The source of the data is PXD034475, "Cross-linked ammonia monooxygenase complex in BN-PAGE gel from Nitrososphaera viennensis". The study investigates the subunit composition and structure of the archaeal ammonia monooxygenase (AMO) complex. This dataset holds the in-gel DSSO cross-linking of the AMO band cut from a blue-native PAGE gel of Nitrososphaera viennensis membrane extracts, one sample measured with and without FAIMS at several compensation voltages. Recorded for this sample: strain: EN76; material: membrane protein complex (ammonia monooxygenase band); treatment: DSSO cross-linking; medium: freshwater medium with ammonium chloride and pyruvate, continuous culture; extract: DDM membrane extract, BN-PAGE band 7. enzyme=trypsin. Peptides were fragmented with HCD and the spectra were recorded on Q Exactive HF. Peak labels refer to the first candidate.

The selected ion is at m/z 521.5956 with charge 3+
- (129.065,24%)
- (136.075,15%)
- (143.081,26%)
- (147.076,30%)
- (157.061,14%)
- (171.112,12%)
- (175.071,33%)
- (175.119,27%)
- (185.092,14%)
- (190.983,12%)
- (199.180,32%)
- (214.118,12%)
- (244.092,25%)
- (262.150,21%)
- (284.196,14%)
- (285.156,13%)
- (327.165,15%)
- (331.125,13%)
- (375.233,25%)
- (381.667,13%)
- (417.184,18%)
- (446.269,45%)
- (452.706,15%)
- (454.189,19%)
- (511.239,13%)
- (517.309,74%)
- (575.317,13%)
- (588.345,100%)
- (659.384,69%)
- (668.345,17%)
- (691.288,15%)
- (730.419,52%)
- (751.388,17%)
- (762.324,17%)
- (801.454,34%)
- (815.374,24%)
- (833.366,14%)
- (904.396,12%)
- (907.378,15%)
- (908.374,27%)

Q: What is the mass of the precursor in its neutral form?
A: 1561.765 Da, obtained as 3 × (m/z − 1.00728).

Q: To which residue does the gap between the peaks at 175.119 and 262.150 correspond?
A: Gap of 87.031 observed, consistent with residue mass 87.032 for serine (S).

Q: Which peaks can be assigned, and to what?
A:
y1 175.12
y2 262.15
y3 375.23
y4 446.27
y5 517.31
y6 588.35
y7 659.38
y8 730.42
y9 801.45
b2 175.07
b8 691.29
b9 762.32
b10 833.37
b11 904.40
b2-H2O 157.06
b3-H2O 244.09
b4-H2O 331.13
a2 147.08
int. AA 143.08
int. SP 185.09
int. AAA 214.12
int. AAAA 285.16
int. PSAA 327.17

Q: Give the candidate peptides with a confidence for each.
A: SSSSSPSAAAAAAAAISR (99%)

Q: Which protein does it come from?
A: Peptide/opine/nickel ABC uptake transporter, permease protein (dppC, A0A060HKX8), residues 5 to 22.